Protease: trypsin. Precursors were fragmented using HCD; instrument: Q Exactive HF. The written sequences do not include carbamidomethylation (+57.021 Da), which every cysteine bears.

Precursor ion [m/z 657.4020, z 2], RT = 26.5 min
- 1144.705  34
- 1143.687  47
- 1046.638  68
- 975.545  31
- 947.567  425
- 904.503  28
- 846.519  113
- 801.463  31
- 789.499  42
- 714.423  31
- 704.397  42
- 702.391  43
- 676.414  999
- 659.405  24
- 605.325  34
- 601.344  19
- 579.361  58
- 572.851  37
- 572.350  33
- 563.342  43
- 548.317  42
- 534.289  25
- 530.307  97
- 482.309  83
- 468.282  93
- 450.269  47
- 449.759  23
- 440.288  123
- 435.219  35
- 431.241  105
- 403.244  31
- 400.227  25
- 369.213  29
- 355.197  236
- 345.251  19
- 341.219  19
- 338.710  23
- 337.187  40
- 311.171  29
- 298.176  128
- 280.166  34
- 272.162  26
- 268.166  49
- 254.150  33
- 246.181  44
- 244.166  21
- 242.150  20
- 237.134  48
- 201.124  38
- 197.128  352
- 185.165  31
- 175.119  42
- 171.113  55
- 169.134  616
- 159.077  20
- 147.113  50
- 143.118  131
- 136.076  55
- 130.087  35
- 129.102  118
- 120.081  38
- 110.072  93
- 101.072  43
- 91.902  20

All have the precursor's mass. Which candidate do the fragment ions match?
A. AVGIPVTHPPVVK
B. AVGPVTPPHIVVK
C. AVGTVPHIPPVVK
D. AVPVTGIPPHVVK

The peptide is AVPVTGIPPHVVK (D). b and y ions matched: 9 for A, 7 for B, 7 for C and 16 for D.

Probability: 99%
Fragment ions:
147.11: y1
246.18: y2
345.25: y3
482.31: y4
579.36: y5
676.41: y6
338.71: y6(2+)
789.50: y7
846.52: y8
947.57: y9
1046.64: y10
1143.69: y11
572.35: y11(2+)
171.11: b2
268.17: b3
468.28: b5
129.10: y1-18
130.09: y1-17
563.34: y11-18(2+)
450.27: b5-18
143.12: a2
440.29: a5
159.08: int(TG)
169.13: int(VP-28)
197.13: int(VP)
201.12: int(VT)
237.13: int(HV)
254.15: int(TGI-18)
272.16: int(TGI)
280.17: int(PVT-18)
298.18: int(PVT)
355.20: int(PVTG)
369.21: int(TGIP)
431.24: int(PPHV)
530.31: int(PPHVV)
110.07: H immonium
572.85: y11(2+) iso1